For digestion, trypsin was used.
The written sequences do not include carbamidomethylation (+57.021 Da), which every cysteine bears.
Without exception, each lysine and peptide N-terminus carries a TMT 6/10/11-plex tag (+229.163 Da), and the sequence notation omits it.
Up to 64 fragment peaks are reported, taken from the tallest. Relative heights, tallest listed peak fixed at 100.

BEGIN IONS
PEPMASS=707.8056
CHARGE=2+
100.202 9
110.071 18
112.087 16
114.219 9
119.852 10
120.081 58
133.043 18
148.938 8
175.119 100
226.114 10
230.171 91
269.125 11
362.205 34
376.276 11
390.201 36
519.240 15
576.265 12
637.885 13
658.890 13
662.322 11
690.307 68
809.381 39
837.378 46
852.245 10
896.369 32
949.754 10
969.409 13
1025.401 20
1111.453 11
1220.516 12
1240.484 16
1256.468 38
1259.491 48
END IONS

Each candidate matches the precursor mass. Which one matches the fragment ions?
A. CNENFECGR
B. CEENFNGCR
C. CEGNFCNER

Pick C, CEGNFCNER. Matched b and y ions by option: 4 for A, 6 for B and 10 for C.

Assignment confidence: 99%
What each peak is: 175.119 -> y1, 230.171 -> intact tag, 690.307 -> b4, 120.081 -> immonium F, 837.378 -> b5, 809.381 -> a5, 390.201 -> b1, 362.205 -> a1, 896.369 -> y7, 1025.401 -> y8, 133.043 -> immonium C(cam), 112.087 -> immonium R-NH3, 1240.484 -> b8, 519.240 -> b2, 576.265 -> b3, 1111.453 -> b7